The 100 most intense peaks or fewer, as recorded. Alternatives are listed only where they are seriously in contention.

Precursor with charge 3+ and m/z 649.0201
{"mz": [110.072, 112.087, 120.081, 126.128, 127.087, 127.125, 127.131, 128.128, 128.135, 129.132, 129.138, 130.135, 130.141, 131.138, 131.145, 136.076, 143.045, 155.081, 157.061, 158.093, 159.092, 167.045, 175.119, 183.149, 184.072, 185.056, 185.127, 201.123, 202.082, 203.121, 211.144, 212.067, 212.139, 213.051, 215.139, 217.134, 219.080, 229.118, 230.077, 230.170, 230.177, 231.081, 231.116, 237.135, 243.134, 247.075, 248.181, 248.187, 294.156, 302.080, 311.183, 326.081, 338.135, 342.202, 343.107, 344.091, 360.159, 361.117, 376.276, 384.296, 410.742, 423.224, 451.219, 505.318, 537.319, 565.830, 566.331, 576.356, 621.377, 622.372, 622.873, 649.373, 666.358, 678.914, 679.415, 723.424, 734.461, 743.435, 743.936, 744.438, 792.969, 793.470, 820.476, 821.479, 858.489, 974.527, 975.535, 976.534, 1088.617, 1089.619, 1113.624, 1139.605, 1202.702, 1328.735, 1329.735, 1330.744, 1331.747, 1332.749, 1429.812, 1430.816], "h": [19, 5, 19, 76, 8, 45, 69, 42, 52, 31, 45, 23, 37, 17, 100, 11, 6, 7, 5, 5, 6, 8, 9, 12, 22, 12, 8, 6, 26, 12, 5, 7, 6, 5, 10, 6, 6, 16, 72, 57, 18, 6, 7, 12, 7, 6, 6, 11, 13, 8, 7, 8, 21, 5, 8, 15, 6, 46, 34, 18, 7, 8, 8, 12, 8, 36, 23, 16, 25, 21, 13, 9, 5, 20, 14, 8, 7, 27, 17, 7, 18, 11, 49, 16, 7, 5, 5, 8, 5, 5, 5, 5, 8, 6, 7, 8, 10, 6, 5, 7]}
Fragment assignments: 131.145 (tag reporter); 126.128 (tag reporter); 230.077 (b2+); 127.131 (tag reporter); 230.170 (cleaved tag); 128.135 (tag reporter); 820.476 (y5+); 361.117 (b3+); 127.125 (tag reporter); 129.138 (tag reporter); 128.128 (tag reporter); 130.141 (tag reporter); 565.830 (y8++); 376.276 (y1+); 129.132 (tag reporter); 743.435 (y11++); 202.082 (a2+); 130.135 (tag reporter); 566.331 (y8++ M+1); 622.372 (y9++); 678.914 (y10++); 120.081 (imm(F)); 792.969 (y12++); 743.936 (y11++ M+1); 131.138 (tag reporter); 821.479 (y5+ M+1); 229.118 (int(VE)); 576.356 (y3+); 344.091 (b3-NH3+); 679.415 (y10++ M+1); 622.873 (y9++ M+1); 505.318 (y2+); 203.121 (int(MV-CO)); 793.470 (y12++ M+1); 215.139 (int(EL-CO)); 723.424 (y4+); 127.087 (int(GP-CO)); 537.319 (y7++); 343.107 (b3-H2O+); 243.134 (int(EL)); 410.742 (y5++); 858.489 (y13++); 231.116 (int(MV)); 212.067 (b2-H2O+); 155.081 (int(GP)); 744.438 (y11++ M+2); 311.183 (int(GPR)); 219.080 (int(DM-CO)); 360.159 (int(MVE)); 231.081 (b2+ M+1); 201.123 (int(VE-CO)); 247.075 (int(DM)); 1113.624 (y8-NH3+); 342.202 (int(VEL)); 112.087 (imm(R-NH3)); 213.051 (b2-NH3+)
Call: NDMVELLGPRPFAEK[+229.1629]
Confidence: high
Next best: n/a
Modifications: a TMT 6/10/11-plex tag on K15; Molecular formula: C84[13C]4H142N21[15N]O25S; Calculated monoisotopic mass: 1944.0342 Da; Error: +2.2 ppm; Bonds covered: 12 of 14; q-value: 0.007; Source protein: Mitochondrial inner membrane m-AAA protease component AFG3L2 (AFG3L2, Q9Y4W6); Residues: 739-753; Organism: Homo sapiens; Residues the ladder does not order: N1-D2, P9-R10

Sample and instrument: Origin (species): Homo sapiens. The sample: run type: fraction series; material: cells; fraction: 4. Protease for the digest: trypsin. Data were collected with HCD fragmentation on Q Exactive HF.